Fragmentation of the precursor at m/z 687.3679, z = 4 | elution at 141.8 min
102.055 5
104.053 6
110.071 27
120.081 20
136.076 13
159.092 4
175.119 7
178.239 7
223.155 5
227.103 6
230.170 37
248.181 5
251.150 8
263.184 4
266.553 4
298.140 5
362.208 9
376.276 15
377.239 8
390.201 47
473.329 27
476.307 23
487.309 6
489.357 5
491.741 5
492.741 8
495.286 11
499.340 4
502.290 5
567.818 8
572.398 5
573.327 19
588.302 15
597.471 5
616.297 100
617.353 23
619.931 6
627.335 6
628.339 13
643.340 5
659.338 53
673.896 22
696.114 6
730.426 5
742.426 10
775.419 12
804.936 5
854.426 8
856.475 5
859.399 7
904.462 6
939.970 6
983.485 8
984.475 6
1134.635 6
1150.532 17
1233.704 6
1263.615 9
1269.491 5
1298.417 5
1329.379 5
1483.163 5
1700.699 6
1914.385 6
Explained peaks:
175.119  y1 +R
1134.635  y7
567.818  y7 2+
1233.704  y8 +V
617.353  y8 2+
673.896  y9 2+ +L
742.426  y10 2+ +H
495.286  y10 3+
856.475  y12 2+ +DL
377.239  b1 +(+229.16)-F
476.307  b2 +V
775.419  b5 +PSD
904.462  b6 +E
1150.532  b8 +MD
1263.615  b9 +L
572.398  LTK(+229.16) internal
102.055  Imm-E
104.053  Imm-M
110.071  Imm-H
120.081  Imm-F
230.170  tag ion
Match: (+229.16)-FVPSDEMDLHLVMC(+57.02)LTK(+229.16)PR
Conf.: 99%
Mods: a TMT 6/10/11-plex tag on the N-terminus, carbamidomethylation on C14 and a TMT 6/10/11-plex tag on K17 | Calculated mass: 2745.4422 Da | Matched intensity: 35% | Bonds covered: 11 of 18 | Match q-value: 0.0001 | Protein match: RING-type E3 ubiquitin transferase (ZNRF2, A0ABI7Y6F9) | Position in protein: 166-184 | Taxon: Felis catus | Measured neutral mass: 2745.442 Da | Residues whose order the peaks leave open: P3-D5, M13-P18

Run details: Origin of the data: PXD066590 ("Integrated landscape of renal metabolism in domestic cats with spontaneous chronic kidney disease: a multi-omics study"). The sample comes from Felis catus. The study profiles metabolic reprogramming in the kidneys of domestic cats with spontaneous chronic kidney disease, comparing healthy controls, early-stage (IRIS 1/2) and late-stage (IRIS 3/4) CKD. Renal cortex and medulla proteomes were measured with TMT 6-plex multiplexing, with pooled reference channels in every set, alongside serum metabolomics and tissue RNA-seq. The sample: material: kidney medulla. Digestion of the proteins employed trypsin. The mass spectrometer used for acquisition was Orbitrap Fusion Lumos.